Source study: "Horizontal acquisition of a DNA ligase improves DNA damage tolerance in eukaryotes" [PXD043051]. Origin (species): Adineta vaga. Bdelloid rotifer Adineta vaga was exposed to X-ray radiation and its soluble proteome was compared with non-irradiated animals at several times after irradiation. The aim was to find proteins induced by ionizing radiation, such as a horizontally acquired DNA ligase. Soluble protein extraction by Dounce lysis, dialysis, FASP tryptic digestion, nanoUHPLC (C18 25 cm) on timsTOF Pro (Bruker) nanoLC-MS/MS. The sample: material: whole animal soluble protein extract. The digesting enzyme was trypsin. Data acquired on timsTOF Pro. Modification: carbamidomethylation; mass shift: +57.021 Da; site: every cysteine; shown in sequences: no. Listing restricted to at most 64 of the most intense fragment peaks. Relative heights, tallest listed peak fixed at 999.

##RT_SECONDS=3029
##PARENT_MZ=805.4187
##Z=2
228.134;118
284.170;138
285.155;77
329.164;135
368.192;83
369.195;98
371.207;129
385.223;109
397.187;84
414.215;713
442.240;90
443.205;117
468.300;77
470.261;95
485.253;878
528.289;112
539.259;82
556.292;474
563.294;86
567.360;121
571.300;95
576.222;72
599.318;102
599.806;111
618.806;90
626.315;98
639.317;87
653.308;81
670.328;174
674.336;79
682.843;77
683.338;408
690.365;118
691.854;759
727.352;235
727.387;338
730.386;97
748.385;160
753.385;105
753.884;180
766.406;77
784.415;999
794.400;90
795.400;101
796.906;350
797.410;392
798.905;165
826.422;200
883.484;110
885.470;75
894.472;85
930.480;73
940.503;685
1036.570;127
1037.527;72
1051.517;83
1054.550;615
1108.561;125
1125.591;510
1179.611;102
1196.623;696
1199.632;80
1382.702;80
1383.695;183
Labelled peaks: [(784.415, "y7"), (485.253, "b4"), (691.854, "y13(2+)"), (414.215, "b3"), (1196.623, "y12"), (940.503, "y9"), (1054.550, "y10"), (1125.591, "y11"), (556.292, "b5"), (683.338, "y13-NH3(2+)"), (797.410, "prec-NH3(2+) isotope"), (796.906, "prec-NH3(2+)"), (727.387, "y6"), (727.352, "b7"), (826.422, "b8"), (670.328, "b6"), (748.385, "y14(2+)"), (284.170, "y2"), (329.164, "internal WAA"), (371.207, "internal IWA"), (1108.561, "y11-NH3"), (567.360, "y5"), (228.134, "b2"), (443.205, "internal WAAN"), (883.484, "y8"), (1179.611, "y12-NH3"), (442.240, "y8(2+)"), (563.294, "y11(2+)"), (397.187, "b3-NH3"), (539.259, "b5-NH3"), (653.308, "b6-NH3"), (1382.702, "y13"), (468.300, "y4"), (1037.527, "y10-NH3")]
Best hit: NIWAANGVGCVLAHK - 99%
Bonds covered: 12 of 14